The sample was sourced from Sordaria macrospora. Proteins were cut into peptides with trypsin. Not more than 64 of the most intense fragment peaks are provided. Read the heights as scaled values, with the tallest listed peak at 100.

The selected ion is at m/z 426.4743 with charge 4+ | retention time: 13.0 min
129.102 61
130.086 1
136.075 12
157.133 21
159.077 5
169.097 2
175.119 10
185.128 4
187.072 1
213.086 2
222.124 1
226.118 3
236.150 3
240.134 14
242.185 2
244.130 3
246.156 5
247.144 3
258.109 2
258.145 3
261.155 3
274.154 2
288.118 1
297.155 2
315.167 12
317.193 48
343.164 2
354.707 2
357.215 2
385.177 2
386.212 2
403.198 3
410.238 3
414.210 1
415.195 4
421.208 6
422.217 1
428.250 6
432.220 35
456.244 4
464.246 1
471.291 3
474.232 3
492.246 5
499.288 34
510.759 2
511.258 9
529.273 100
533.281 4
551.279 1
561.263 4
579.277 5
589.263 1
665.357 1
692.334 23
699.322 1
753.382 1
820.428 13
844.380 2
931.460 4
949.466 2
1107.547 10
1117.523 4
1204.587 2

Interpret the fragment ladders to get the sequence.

The precursor, m/z 426.4743 with charge state 4+, has neutral mass 1701.868 Da.

For the y series, read from the C-terminus and start from water plus a proton (19.018):
y1 175.119: +156.101 = R
y2 246.156: +71.037 = A
y3 317.193: +71.037 = A
y4 432.220: +115.027 = a gap consistent with D
y5 529.273: +97.053 = P
y6 692.334: +163.061 = Y
y7 820.428: +128.094 = K
y8 949.466: +129.038 = E
y10 1107.547: +158.081 = maybe A + S, or G + T; order not shown
y11 1204.587: +97.040 = P
Mass difference, last y ion to MH+: 498.29 = a stretch of undetermined residues

b ions read from the N-terminal end; the starting point is a proton (1.007):
b2 185.128: +184.121 = maybe A + L/I; order not shown
b4 428.250: +243.122 = maybe D + K, or R + S; order not shown
b5 499.288: +71.038 = A

Partial sequence: <gap 184.121><gap 243.122>AP<gap 158.081>EKYP<gap 115.027>AAR.

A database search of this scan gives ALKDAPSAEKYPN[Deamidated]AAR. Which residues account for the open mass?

AL weighs 184.121, for the gap of 184.121.
KD weighs 243.122, for the gap of 243.122.
SA weighs 158.069, for the gap of 158.081.
N[Deamidated] weighs 115.027, for the gap of 115.027.
The peptide's calculated mass is 1701.869 Da.

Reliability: 0.99
Fragment matches:
529.273  y5
317.193  y3
432.220  y4
499.288  b5
692.334  y6
157.133  a2
240.134  int. EK-H2O
820.428  y7
315.167  int. KDA
136.075  immonium Y
175.119  y1
1107.547  y10
428.250  b4
421.208  int. EKY
492.246  int. AEKY
246.156  y2
159.077  int. SA
185.128  b2
931.460  y8-H2O
415.195  y4-NH3
258.145  int. EK
403.198  int. EKY-H2O
244.130  int. KD
410.238  b4-H2O
471.291  a5
213.086  int. PN[Deamidated]
258.109  int. N[Deamidated]AA
1204.587  y11
357.215  int. LKD
242.185  int. LK
169.097  int. AP
949.466  y8
510.759  y9(2+)
665.357  b7-H2O
288.118  int. SAE
187.072  int. DA
414.210  y4-H2O
422.217  precursor-NH3(4+)